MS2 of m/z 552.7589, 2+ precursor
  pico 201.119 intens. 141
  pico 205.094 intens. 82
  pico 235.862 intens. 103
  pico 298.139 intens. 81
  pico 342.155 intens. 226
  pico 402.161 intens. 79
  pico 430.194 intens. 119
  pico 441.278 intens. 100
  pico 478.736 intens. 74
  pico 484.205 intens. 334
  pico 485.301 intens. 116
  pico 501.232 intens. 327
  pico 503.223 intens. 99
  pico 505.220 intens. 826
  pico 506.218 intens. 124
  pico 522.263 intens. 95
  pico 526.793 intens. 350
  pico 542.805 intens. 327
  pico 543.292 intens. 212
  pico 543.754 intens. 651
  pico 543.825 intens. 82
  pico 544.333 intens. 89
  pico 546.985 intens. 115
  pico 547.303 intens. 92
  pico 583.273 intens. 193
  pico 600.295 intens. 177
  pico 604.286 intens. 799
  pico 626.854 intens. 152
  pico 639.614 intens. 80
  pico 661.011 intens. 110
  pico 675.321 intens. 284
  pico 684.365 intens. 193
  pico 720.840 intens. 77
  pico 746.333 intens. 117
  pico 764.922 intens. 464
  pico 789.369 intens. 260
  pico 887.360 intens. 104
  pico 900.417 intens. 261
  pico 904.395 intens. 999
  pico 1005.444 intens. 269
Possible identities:
1. VTDNAVYHW - very high
PTMs: none
Formula: C51H69N13O15
Mass error: -0.3 ppm
Matched intensity: 68%
Backbone bonds with an ion: 8 of 8
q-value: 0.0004
Protein match: Clathrin heavy chain 1 (CLTC, Q00610)
Organism: Homo sapiens
Residues the ladder does not order: none
Matched peaks:
y7 904.395
y3 505.220
y4 604.286
precursor-H2O 2+ 543.754
b5-NH3 484.205
b5 501.232
y5 675.321
y8 1005.444
b8 900.417
y6 789.369
y2 342.155
b6-NH3 583.273
b6 600.295
b2 201.119
b4 430.194
b7-NH3 746.333
y7-NH3 887.360
y8 2+ 503.223
y1 205.094
b3-H2O 298.139
int TDNA 402.161

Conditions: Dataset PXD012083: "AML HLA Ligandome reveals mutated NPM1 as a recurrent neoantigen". This one is from Homo sapiens. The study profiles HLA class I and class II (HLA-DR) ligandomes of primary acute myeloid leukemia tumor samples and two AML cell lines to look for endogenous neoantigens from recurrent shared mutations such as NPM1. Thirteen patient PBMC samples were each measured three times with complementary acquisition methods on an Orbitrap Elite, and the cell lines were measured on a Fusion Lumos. Experimental condition: material: peripheral blood mononuclear cells; clinical group: acute myeloid leukemia; extract: HLA-bound peptides (immunoprecipitation). Digestion enzyme: none used. Fragmentation = CID.